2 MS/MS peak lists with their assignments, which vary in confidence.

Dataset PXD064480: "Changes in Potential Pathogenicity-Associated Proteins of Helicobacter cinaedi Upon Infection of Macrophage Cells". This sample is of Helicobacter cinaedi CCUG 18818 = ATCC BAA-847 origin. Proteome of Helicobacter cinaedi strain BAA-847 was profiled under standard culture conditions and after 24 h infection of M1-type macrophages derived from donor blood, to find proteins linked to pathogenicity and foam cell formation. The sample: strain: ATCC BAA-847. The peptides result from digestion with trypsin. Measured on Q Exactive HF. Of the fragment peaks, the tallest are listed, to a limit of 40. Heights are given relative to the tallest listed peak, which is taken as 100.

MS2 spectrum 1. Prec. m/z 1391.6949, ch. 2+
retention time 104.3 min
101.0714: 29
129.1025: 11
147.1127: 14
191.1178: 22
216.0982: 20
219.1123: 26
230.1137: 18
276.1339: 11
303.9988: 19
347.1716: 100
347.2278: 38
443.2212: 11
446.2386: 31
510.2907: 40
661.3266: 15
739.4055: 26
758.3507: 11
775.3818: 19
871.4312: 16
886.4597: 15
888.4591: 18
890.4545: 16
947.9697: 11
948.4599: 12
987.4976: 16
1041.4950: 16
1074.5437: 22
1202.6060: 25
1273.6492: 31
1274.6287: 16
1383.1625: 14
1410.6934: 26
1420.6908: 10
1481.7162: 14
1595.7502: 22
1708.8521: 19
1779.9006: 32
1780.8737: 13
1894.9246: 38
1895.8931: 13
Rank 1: AFQVNTNIN(+0.98)ALNAHAQSTFTQYSLK
Match confidence: 75%
Alternative assignments: AFQVNTNINALN(+0.98)AHAQSTFTQYSLK (confidence 25%)
Measured neutral mass: 2781.375 Da
Matched peaks, taking the likeliest candidate:
ion	m/z
immonium Q	101.0714
y(1)-H2O+	129.1025
y(1)+	147.1127
a(2)+	191.1178
internal-NT	216.0982
b(2)+	219.1123
internal-TQ	230.1137
internal-FQ	276.1339
b(3)+	347.1716
y(3)+	347.2278
internal-QVNT	443.2212
b(4)+	446.2386
y(4)+	510.2907
b(6)+	661.3266
y(6)+	739.4055
b(7)-NH3+	758.3507
b(7)+	775.3818
b(8)-NH3+	871.4312
y(7)+	886.4597
b(8)+	888.4591
y(16)++	890.4545
y(17)++	947.9697
y(8)+	987.4976
y(9)+	1074.5437
y(10)+	1202.6060
y(11)+	1273.6492
parent-NH3++	1383.1625
y(12)+	1410.6934
y(13)+	1481.7162
y(14)+	1595.7502
b(16)+	1708.8521
y(16)+	1779.9006
y(17)+	1894.9246

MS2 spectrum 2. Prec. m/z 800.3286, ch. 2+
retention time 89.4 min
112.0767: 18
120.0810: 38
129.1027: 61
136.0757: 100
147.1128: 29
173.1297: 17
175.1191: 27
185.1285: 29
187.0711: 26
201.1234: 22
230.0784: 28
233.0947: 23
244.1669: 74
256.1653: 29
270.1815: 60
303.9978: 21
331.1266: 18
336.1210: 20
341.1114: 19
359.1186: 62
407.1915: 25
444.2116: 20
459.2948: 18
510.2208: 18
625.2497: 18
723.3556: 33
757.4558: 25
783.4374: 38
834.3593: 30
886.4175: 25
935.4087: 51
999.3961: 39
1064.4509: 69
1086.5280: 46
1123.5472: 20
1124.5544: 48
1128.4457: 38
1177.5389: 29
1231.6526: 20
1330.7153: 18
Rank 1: N(+0.98)GGEIETC(+57.02)LDM(+15.99)GMR
Match confidence: 55%
Alternative assignments: N(+0.98)GGEIETC(+57.02)LDMGM(+15.99)R (confidence 45%)
Measured neutral mass: 1598.643 Da
Matched peaks, taking the likeliest candidate:
ion	m/z
y(1)+	175.1191
b(3)+	230.0784
a(4)+	331.1266
b(4)-H2O+	341.1114
b(4)+	359.1186
y(4)+	510.2208
y(5)+	625.2497
y(7)-CH4SO+	834.3593
y(8)-CH4SO+	935.4087
y(8)+	999.3961
y(9)-CH4SO+	1064.4509
y(9)+	1128.4457
y(10)-CH4SO+	1177.5389